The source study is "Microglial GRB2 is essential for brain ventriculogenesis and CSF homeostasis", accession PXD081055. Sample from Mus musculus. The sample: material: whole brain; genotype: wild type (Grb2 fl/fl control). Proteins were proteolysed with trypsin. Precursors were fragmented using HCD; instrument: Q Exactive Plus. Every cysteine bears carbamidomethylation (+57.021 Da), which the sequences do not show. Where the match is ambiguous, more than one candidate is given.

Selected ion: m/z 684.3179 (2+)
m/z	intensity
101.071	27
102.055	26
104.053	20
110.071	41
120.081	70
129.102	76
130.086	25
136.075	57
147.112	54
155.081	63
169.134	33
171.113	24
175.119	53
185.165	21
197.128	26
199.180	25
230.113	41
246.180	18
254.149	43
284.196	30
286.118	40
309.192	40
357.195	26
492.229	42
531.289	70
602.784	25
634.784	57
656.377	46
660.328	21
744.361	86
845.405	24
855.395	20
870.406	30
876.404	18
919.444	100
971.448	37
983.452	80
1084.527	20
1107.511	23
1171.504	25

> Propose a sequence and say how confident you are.
1. VPGMPM(ox)SDQYVK - 99%

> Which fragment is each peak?
101.071  immonium Q
104.053  immonium M
129.102  y(1)-H2O
130.086  y(1)-NH3
136.075  immonium Y
147.112  y(1)
169.134  a(2)
197.128  b(2)
246.180  y(2)
254.149  b(3)
492.229  y(8)++
602.784  y(11)-CH4SO++
634.784  y(11)++
919.444  y(8)-CH4SO
983.452  y(8)
1107.511  y(10)-CH4SO
1171.504  y(10)